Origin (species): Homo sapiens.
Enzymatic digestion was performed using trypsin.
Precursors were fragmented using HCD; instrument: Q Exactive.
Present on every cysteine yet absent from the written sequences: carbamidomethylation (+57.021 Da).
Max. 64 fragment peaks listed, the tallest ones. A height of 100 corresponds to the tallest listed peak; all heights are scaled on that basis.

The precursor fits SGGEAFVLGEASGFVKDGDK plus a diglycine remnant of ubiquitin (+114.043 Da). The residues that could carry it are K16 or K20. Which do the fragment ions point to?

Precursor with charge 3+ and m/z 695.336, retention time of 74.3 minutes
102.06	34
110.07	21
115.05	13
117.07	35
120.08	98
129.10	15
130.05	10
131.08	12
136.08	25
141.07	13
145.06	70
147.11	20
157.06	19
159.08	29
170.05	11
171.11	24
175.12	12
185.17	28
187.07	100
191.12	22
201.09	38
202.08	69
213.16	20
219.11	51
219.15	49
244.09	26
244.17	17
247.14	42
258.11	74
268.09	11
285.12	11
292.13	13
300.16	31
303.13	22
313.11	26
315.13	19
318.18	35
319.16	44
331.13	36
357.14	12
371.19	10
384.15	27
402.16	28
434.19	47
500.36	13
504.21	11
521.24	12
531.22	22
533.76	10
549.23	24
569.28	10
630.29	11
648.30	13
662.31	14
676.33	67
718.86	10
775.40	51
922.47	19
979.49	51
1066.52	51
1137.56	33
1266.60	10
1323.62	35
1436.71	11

y1 at 147.11, y3 at 319.16 and y4 at 434.19 will fit K16 but will not fit K20. The modification is located at K16, i.e. SGGEAFVLGEASGFVK[GG]DGDK.

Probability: 99%
Peak identities: 102.06 [E immonium] | 115.05 [internal GG] | 117.07 [a2] | 120.08 [F immonium] | 129.10 [y1-H2O] | 131.08 [internal AS-CO] | 141.07 [internal AS-H2O] | 145.06 [b2] | 147.11 [y1] | 159.08 [internal AS] | 171.11 [internal LG] | 185.17 [internal VL-CO] | 187.07 [internal GE] | 191.12 [internal AF-CO] | 201.09 [internal EA] | 202.08 [b3] | 213.16 [internal VL] | 219.11 [internal AF] | 219.15 [internal FV-CO] | 244.09 [internal GGE] | 247.14 [internal FV] | 258.11 [internal GEA] | 292.13 [internal SGF] | 300.16 [internal LGE] | 303.13 [a4] | 313.11 [b4-H2O] | 315.13 [internal GGEA] | 318.18 [internal AFV] | 319.16 [y3] | 331.13 [b4] | 371.19 [internal LGEA] | 384.15 [b5-H2O] | 402.16 [b5] | 434.19 [y4] | 521.24 [a6] | 531.22 [b6-H2O] | 533.76 [y9(2+)] | 549.23 [b6] | 569.28 [y10(2+)] | 630.29 [b7-H2O] | 648.30 [b7] | 662.31 [y12(2+)] | 676.33 [y5] | 718.86 [y13(2+)] | 775.40 [y6] | 922.47 [y7] | 979.49 [y8] | 1066.52 [y9] | 1137.56 [y10] | 1266.60 [y11] | 1323.62 [y12] | 1436.71 [y13]